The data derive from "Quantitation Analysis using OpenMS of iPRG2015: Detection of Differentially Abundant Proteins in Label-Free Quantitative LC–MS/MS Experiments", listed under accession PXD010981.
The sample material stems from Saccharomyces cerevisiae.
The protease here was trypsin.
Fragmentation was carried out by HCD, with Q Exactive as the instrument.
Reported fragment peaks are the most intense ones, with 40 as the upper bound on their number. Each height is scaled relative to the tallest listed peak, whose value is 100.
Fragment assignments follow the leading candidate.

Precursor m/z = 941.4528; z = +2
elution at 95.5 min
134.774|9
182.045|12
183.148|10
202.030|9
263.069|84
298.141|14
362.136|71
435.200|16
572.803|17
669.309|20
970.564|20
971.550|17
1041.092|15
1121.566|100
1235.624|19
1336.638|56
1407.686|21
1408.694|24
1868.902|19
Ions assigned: y(4) (435.20) | y(6) +SF (669.31) | y(10) (1121.57) | y(11) +N (1235.62) | y(12) +T (1336.64) | y(13) +A (1407.69) | b(2) +DM[+15.9949] (263.07) | b(3) +V (362.14) | b(3)-CH4SO (298.14) | y(13) isotope (1408.69)
Possible identities:
  DM[+15.9949]VLATNPLLESFGC[+57.0215]AK 99%
Calculated monoisotopic mass: 1880.9012 Da | Precursor error: -5.4 ppm | Bond coverage: 8 of 16 | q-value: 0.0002